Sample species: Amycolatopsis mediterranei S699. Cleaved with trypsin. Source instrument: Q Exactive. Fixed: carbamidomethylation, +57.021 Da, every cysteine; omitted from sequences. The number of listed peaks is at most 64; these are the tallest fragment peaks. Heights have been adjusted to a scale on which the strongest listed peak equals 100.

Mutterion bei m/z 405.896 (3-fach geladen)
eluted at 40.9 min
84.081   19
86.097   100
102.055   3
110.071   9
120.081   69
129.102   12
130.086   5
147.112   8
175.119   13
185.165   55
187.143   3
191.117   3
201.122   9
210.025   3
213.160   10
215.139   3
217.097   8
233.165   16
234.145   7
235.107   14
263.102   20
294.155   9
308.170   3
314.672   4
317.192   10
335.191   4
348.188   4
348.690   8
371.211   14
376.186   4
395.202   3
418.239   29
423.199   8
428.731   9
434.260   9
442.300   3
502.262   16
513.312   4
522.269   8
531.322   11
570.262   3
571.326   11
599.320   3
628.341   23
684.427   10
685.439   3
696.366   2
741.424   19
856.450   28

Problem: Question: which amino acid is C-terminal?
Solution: Lysine, K.

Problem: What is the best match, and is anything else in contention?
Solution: {"VLFDLGHVTSK": "99%"}

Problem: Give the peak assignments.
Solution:
* 86.097 = imm L/I
* 120.081 = imm F
* 185.165 = a2
* 856.450 = y8
* 628.341 = y6
* 263.102 = int. FD
* 741.424 = y7
* 84.081 = imm K-NH3
* 502.262 = y9++
* 235.107 = int. FD-CO
* 371.211 = y7++
* 129.102 = y1-H2O
* 571.326 = y5
* 213.160 = b2
* 201.122 = int. VT
* 110.071 = imm H
* 434.260 = y4
* 428.731 = y8++
* 294.155 = int. GHV
* 147.112 = y1
* 423.199 = int. DLGH
* 234.145 = y2
* 130.086 = y1-NH3
* 314.672 = y6++
* 335.191 = y3
* 376.186 = int. LFD
* 395.202 = int. GHVT
* 308.170 = int. LGH
Apparently also in the isolation window: KVTLELLTAAR, 3+, precursor 405.59. Ions: y1 175.119, y3 317.192, y4 418.239, b4 442.300, y5 531.322, b6 684.427